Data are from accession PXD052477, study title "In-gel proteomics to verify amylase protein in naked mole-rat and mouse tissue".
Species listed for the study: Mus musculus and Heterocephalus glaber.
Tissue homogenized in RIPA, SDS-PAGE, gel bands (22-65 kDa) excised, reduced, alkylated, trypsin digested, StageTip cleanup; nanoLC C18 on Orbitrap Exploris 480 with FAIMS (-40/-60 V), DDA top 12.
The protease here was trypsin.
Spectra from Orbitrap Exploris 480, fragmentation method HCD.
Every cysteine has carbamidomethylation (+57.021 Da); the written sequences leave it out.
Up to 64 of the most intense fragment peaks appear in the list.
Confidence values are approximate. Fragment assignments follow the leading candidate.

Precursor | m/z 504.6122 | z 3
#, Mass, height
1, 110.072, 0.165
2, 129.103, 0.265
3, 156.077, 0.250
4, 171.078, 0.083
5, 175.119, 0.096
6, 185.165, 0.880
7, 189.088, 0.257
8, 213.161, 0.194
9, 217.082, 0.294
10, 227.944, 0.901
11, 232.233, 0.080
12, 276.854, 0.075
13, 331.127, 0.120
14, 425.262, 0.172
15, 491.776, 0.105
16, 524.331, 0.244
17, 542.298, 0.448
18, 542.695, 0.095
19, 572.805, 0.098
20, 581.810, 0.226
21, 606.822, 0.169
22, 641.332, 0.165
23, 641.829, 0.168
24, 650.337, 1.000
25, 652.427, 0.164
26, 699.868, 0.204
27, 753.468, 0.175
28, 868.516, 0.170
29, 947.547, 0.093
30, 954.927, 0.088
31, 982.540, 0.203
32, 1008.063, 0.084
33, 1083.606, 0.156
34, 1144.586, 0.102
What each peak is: 156.08: y1 +H | 425.26: y3 +LR | 524.33: y4 +V | 652.43: y5 +K | 753.47: y6 +T | 982.54: y8 +ND | 491.78: y8^2 | 1083.61: y9 +T | 542.30: y9^2 | 606.82: y10^2 +E | 650.34: y11^2 +S | 699.87: y12^2 +V | 213.16: b2 +LV | 641.33: y11-18^2 | 641.83: y11-17^2 | 185.17: a2 | 189.09: internal SE-28 | 217.08: internal SE | 331.13: internal TND | 110.07: imm. H
Match: LVSETNDTKVLRH, 99%
Modified residues: none
Molecular formula: C64H110N20O22
Error: +2.9 ppm
Bonds covered: 10 of 12
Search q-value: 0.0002